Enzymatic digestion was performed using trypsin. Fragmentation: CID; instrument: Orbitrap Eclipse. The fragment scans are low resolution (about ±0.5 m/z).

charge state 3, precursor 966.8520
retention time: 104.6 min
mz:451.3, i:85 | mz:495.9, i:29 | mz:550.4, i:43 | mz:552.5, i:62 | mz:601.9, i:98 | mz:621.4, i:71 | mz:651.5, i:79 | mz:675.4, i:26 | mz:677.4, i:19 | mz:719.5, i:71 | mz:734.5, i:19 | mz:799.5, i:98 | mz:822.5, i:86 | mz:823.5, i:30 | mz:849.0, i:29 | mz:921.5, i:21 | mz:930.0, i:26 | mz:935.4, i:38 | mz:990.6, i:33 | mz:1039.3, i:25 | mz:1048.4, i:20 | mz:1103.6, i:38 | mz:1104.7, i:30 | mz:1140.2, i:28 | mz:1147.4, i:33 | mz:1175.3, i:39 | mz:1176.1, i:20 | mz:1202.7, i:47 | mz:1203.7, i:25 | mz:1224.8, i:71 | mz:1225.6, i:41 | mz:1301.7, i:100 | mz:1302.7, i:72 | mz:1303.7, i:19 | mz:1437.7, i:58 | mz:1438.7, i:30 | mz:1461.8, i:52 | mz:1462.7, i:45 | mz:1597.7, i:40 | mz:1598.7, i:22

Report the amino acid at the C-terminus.
Lysine, symbol K.

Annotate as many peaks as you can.
451.3	y1 +K(+304.21)
550.4	y2 +V
621.4	y3 +A
734.5	y4 +I
1225.6	y8
1437.7	y10 +PD
719.5	y10^2+
1597.7	y11 +C(+57.02)
799.5	y11^2+
849.0	y12^2+ +V
1039.3	y16^2+
675.4	b3 +(+304.21)-ALW
822.5	b4 +F
495.9	b6^2+ +PA
1103.6	b7 +L
1202.7	b8 +V
1301.7	b9 +V
1461.8	b10 +C(+57.02)
1175.3	b18^2+
1224.8	b19^2+ +V
990.6	y15^2+ or b6
823.5	b4 M+1
1104.7	b7 M+1
1203.7	b8 M+1
1302.7	b9 M+1
1438.7	y10 M+1
1462.7	b10 M+1
1598.7	y11 M+1

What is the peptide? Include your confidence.
#1 (+304.21)-ALWFPALVVC(+57.02)PDC(+57.02)SDEIAVK(+304.21) | 99%

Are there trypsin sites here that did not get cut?
There are none.

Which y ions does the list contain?
y1, y2, y3, y4, y8, y10, y11, y12 and y16.

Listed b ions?
b3, b4, b6, b7, b8, b9, b10, b18 and b19.